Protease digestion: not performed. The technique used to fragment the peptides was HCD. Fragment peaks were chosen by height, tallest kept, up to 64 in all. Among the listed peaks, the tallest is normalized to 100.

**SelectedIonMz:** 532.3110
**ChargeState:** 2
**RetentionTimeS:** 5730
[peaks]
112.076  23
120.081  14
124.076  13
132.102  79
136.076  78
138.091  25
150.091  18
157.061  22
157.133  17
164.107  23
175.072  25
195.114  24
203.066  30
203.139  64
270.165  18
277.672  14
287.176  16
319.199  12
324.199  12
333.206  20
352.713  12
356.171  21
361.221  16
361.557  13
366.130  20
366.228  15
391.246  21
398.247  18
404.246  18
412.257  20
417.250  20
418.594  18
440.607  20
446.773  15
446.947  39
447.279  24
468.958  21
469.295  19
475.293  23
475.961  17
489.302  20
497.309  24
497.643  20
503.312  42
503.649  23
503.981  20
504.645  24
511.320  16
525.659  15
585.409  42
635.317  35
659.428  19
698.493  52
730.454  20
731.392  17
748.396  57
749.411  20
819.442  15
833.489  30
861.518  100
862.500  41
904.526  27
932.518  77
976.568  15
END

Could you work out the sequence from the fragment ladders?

Precursor (2+) at m/z 532.3110: neutral mass 1062.607 Da.

y-ion ladder, read starting at the C-terminus, from H2O plus a proton (19.018):
y1 132.102: +113.084 = L/I
y2 203.139: +71.037 = A
y? 585.409: +382.270 = an unassigned stretch
y? 698.493: +113.084 = L/I
Subtracting the last y ion from MH+: 365.12 = an unassigned stretch

Here is the b series, read from the N-terminus and starting from a proton (1.007):
b2 203.066: +202.059 = a gap consistent with A + M, or C + V, or D + S
b3 366.130: +163.064 = Y
b5 635.317: +269.187 = a gap consistent with L/I + R
b6 748.396: +113.079 = L/I
b8 932.518: +184.122 = a gap consistent with A + L/I
Remaining mass between the last b ion and MH+ - H2O: 113.09 = L/I

The complement of y 585.409 lies 156.10 from b 635.317: R
The complement of y 203.139 lies 113.09 from b 748.396: L/I

The steps fix [202.059 Da]YLRLLAL, where a mass stands for residues that they leave open. Read L as L or I.

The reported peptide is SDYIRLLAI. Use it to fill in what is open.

202.059: SD, 202.059 by calculation
The peptide's calculated mass is 1062.607 Da.

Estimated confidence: 99%
Interpreted peaks:
132.102	y1
136.076	Imm-Y
175.072	a2
203.066	b2
203.139	y2
366.130	b3
585.409	y5
635.317	b5
698.493	y6
748.396	b6
904.526	a8
932.518	b8